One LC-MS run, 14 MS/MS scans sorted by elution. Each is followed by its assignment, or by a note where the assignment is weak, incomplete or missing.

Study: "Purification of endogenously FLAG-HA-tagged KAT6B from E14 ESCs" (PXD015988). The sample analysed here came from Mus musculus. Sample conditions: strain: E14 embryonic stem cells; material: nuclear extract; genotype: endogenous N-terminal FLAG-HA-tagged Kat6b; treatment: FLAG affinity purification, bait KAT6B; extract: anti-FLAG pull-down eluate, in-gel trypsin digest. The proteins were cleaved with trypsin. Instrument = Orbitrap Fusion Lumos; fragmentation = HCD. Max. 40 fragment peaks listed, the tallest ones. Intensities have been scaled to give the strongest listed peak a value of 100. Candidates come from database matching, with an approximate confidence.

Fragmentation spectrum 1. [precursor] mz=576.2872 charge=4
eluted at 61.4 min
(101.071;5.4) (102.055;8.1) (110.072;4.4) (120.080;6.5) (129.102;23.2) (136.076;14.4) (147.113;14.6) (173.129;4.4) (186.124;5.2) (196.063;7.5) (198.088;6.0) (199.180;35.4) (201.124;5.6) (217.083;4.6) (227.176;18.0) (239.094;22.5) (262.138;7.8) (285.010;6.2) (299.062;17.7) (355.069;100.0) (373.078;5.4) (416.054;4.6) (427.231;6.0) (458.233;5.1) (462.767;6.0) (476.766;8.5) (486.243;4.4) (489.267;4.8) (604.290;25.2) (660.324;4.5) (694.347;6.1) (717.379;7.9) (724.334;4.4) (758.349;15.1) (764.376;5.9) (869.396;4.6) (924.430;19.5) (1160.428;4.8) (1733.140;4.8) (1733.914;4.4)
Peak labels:
mz,ion
604.290,y5
129.102,y1-H2O
147.113,y1
476.766,b8++
102.055,immonium E
717.379,y6
262.138,y2
427.231,b7++
458.233,y9-NH3++
489.267,y4
486.243,y10-H2O++
Rank 1: RKPDLENVSSEGGGGTLDNLDK via the M+1 peak
Reliability: 0.90

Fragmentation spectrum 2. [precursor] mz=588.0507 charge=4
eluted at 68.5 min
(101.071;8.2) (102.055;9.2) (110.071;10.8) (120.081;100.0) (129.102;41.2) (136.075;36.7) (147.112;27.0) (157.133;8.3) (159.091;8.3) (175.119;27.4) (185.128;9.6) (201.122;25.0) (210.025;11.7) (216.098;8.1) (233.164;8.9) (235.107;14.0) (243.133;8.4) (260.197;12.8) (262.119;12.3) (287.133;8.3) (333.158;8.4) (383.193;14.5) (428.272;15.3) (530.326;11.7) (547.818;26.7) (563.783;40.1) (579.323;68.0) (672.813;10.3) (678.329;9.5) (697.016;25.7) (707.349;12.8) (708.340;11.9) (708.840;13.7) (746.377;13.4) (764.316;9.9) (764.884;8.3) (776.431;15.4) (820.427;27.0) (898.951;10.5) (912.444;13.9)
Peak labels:
mz,ion
563.783,y10++
175.119,y1
820.427,b8
428.272,y3
708.840,y13++ isotope
707.349,b7
708.340,y13++
110.071,immonium H
672.813,y12++
102.055,immonium E
764.884,y14++
101.071,immonium Q
Rank 1: VHAQEAAIIASMPGAQETDPRR via the M+1 peak
Reliability: 0.90

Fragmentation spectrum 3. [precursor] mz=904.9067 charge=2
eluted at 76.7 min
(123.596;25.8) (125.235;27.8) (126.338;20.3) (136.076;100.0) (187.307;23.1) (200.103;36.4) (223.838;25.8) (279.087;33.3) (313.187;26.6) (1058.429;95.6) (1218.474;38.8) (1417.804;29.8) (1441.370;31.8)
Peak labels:
mz,ion
136.076,immonium Y
1058.429,y9
1218.474,y10
200.103,b2
313.187,b3
Rank 1: QALYLC[+57.0215]PSTC[+57.0215]SDYTK via the M+2 peak
Reliability: 0.90

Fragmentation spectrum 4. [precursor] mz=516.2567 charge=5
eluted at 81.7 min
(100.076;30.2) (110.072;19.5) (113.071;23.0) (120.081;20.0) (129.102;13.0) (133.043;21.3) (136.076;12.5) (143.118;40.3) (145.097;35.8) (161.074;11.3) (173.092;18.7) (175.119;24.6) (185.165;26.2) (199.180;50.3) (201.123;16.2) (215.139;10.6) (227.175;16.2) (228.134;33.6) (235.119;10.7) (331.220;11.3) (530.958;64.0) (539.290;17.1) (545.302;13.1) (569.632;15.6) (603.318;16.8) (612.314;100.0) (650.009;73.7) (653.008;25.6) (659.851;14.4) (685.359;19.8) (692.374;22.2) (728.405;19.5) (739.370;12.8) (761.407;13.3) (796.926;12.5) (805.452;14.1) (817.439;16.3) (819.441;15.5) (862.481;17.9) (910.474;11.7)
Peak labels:
mz,ion
145.097,a2
653.008,y16+++
175.119,y1
133.043,immonium C(cam)
685.359,y17+++
110.072,immonium H
173.092,b2
539.290,y8++
603.318,y9++
659.851,y10++
910.474,y15++
331.220,y2
Rank 1: ATGMC[+57.0215]PHDIATTLQHLHMIDRR via the M+3 peak
Reliability: 0.90

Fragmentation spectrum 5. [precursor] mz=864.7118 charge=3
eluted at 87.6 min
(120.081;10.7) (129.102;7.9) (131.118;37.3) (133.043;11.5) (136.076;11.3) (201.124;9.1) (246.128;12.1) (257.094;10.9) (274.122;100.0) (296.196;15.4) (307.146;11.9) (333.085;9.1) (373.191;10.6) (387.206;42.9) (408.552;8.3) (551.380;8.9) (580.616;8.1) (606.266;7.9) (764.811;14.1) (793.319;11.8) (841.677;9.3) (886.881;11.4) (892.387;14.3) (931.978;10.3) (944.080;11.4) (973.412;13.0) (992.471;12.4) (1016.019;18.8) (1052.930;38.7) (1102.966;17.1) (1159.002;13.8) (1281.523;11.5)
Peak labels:
mz,ion
274.122,b2
387.206,b3
1052.930,y19++
1159.002,y21++
246.128,a2
307.146,y2
1281.523,y11
133.043,immonium C(cam)
886.881,y16++
136.076,immonium Y
373.191,internal C[+57.0215]LV
333.085,internal C[+57.0215]GD
129.102,y1-H2O
Rank 1: LC[+57.0215]LVC[+57.0215]GDIASGYHYGVASC[+57.0215]EAC[+57.0215]K via the M+2 peak
Reliability: 0.90

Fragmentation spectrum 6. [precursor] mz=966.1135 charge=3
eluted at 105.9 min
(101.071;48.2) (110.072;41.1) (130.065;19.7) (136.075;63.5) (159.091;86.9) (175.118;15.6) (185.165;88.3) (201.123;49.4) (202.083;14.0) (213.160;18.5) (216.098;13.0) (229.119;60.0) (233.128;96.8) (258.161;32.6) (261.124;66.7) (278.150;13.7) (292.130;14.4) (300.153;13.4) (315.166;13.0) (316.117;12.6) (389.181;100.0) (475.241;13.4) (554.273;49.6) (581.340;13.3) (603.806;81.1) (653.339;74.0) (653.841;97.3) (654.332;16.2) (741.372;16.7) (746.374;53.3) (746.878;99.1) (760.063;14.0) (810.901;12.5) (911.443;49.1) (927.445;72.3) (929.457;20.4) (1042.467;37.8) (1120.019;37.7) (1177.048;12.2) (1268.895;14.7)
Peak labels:
mz,ion
927.445,y9
136.075,immonium Y
229.119,b2
201.123,a2
101.071,immonium Q
110.072,immonium H
1120.019,y20++
654.332,y13++
300.153,b3
216.098,internal GGT
Rank 1: VEAEDLGIYYC[+57.0215]FQGSHVPYTFGGGTK via the M+1 peak
Reliability: 0.40
Alternatives: VEAEDLGVYYC[+57.0215]FQGSHIPYTFGGGTK via the M+1 peak (0.20); none of these (0.40)

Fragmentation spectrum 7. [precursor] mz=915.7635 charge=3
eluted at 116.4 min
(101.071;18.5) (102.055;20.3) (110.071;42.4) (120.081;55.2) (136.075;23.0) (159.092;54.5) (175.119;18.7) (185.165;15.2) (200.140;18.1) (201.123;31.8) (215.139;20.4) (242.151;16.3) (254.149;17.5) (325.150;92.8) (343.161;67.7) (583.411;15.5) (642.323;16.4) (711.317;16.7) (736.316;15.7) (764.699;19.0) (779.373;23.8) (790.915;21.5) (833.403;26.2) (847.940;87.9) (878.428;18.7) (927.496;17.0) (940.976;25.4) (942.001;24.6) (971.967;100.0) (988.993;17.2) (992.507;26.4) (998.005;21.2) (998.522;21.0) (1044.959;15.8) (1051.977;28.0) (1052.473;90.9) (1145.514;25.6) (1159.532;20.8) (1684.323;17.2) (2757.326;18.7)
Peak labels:
mz,ion
971.967,y16++
325.150,b3-H2O
1052.473,y17++ isotope
343.161,b3
159.092,immonium W
201.123,a2
1051.977,y17++
833.403,y7
136.075,immonium Y
1159.532,y9
102.055,a1
101.071,immonium Q
642.323,b5
Rank 1: EVNLWC[+57.0215]PSLNVLC[+57.0215]YYGSQEERK via the M+1 peak
Reliability: 0.60
Alternatives: none of these (0.40)

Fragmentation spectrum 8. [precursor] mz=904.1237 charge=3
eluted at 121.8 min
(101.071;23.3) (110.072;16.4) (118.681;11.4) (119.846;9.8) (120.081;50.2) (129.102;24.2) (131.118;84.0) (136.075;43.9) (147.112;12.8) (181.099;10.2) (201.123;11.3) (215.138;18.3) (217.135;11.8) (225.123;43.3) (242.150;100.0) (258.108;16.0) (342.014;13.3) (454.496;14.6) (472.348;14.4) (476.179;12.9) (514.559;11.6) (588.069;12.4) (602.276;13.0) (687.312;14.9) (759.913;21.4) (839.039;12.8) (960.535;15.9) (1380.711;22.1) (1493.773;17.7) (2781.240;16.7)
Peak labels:
mz,ion
242.150,b2
120.081,immonium F
136.075,immonium Y
225.123,b2-NH3
129.102,y1-H2O
101.071,immonium Q
1380.711,y12
110.072,immonium H
258.108,internal QE
472.348,y4
476.179,internal SDC[+57.0215]I
147.112,y1
Rank 1: IQSDC[+57.0215]IQEQLLDSAFSTHYLVLK via the M+2 peak
Reliability: 0.85
Alternatives: none of these (0.15)

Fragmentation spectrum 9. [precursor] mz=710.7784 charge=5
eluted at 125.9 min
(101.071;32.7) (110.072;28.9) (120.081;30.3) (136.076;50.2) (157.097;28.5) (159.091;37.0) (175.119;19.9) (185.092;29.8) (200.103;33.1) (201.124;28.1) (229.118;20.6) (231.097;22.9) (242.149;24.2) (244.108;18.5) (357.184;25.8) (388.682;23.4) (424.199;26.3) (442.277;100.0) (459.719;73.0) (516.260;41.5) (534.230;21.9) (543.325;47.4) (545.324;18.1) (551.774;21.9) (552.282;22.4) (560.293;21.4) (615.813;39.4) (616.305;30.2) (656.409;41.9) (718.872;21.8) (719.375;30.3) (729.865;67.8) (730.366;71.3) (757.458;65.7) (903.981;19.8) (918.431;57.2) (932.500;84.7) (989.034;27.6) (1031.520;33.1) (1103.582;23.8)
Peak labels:
mz,ion
442.277,y4
136.076,immonium Y
543.325,y5
656.409,y6
101.071,immonium Q
120.081,immonium F
989.034,b19++
242.149,internal AGL
175.119,y1
Rank 1: ATLQVILM[+15.9949]SATLDAGLFSKYFSYC[+57.0215]PVITIPGR via the M+1 peak
Reliability: 0.30
Alternatives: none of these (0.70)

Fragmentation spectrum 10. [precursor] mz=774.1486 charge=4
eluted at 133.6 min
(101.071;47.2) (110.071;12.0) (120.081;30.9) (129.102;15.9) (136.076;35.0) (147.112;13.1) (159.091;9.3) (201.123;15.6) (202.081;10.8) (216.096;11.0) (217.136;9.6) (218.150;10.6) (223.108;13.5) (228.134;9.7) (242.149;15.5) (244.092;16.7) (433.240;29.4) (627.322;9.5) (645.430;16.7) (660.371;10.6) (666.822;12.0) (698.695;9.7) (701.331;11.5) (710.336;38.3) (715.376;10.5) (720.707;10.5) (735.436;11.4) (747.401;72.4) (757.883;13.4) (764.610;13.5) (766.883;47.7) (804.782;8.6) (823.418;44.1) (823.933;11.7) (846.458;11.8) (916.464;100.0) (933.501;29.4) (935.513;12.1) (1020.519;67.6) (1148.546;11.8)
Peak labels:
mz,ion
916.464,b16++
747.401,y7
1020.519,y10
766.883,b13++
101.071,immonium Q
823.418,b14++
710.336,b12++
120.081,immonium F
433.240,y4
933.501,y9
129.102,y1-H2O
201.123,y2-NH3
242.149,internal QL
757.883,b13-H2O++
147.112,y1
666.822,b11++
1148.546,b9
846.458,y8
701.331,b12-H2O++
216.096,internal QS
202.081,internal SN
660.371,y6
218.150,y2
720.707,b19+++
715.376,y14-H2O++
228.134,internal NL
Rank 1: SRFEDEKQQLASLIADLQSSVSNLSQAK via the M+1 peak
Reliability: 0.90
Alternatives: SRFEDEKQQLASLIADLQ[+0.9840]SSVSNLSQAK (0.10)

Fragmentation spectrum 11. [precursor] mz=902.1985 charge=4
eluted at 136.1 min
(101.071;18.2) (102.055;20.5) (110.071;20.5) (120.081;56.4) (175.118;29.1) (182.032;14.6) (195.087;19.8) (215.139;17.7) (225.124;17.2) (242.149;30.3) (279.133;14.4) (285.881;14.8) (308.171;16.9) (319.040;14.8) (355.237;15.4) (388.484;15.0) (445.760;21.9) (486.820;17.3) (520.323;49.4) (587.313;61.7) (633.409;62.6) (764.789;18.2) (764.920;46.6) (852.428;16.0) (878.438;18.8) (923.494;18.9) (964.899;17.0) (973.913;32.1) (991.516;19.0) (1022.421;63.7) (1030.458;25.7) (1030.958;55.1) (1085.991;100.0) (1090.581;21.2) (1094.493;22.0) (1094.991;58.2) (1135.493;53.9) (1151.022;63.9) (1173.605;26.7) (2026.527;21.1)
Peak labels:
mz,ion
1085.991,y18-NH3++
1151.022,y19++
1022.421,y8
633.409,b6
587.313,b11-H2O++
1094.991,y18++ isotope
1030.958,y17++ isotope
1135.493,y9
520.323,b5
764.920,b14-NH3++
973.913,y16++
242.149,internal LQ
175.118,y1
1173.605,b11-H2O
1030.458,y17++
1094.493,y18++
445.760,b8++
1090.581,b10
102.055,immonium E
110.071,immonium H
195.087,b2
101.071,immonium Q
215.139,internal TL
964.899,y16-H2O++
308.171,b3
Rank 1: GHIVLLQEAETLIQIEEDSTHIIC[+57.0215]DNDETLR via the M+1 peak
Reliability: 0.90

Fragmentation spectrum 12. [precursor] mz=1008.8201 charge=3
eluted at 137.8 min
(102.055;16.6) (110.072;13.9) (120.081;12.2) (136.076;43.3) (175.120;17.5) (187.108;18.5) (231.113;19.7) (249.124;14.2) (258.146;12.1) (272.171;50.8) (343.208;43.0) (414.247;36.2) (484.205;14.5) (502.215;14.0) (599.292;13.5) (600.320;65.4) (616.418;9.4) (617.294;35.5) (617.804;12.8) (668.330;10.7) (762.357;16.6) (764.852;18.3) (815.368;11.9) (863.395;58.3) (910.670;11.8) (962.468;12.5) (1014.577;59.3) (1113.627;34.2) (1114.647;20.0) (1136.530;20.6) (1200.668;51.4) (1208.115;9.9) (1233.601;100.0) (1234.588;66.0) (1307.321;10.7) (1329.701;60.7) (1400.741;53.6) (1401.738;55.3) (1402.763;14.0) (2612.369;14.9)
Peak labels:
mz,ion
1233.601,y10
863.395,y6
136.076,immonium Y
617.294,y10++
1136.530,y9
175.120,y1
762.357,y5
102.055,a1
249.124,a2
110.072,immonium H
599.292,y4
962.468,y7
120.081,immonium F
Rank 1: EFEDVLNILHSSYLEPSSVTYFNYR via the M+2 peak
Reliability: 0.85
Alternatives: none of these (0.15)

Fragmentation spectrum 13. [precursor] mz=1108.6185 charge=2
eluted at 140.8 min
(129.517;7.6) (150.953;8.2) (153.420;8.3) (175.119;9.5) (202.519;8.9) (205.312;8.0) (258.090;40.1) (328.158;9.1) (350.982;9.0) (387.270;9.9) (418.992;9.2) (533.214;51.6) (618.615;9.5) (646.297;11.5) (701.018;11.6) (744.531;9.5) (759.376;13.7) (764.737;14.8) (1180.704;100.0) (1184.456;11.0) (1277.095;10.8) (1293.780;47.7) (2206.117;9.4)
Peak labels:
mz,ion
1180.704,y10
533.214,internal PC[+57.0215]FQ
1293.780,y11
387.270,y3
175.119,y1
Rank 1: YLPC[+57.0215]FQILPLDQQLVLVR via the M+1 peak
Reliability: 0.60
Alternatives: none of these (0.40)

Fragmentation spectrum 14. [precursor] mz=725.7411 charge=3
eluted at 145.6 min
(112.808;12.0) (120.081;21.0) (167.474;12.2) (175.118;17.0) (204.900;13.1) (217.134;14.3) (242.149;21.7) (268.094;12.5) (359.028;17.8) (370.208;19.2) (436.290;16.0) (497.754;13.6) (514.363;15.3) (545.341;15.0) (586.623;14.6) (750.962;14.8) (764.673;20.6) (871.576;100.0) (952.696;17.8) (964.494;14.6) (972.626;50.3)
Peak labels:
mz,ion
871.576,y7
972.626,y8
242.149,b2
120.081,immonium F
370.208,b3
175.118,y1
436.290,y7++
514.363,y4
Rank 1: IQQIAMEM[+15.9949]QLTPFLILLR via the M+1 peak
Reliability: 0.45
Alternatives: IQQIAM[+15.9949]EMQLTPFLILLR via the M+1 peak (0.40)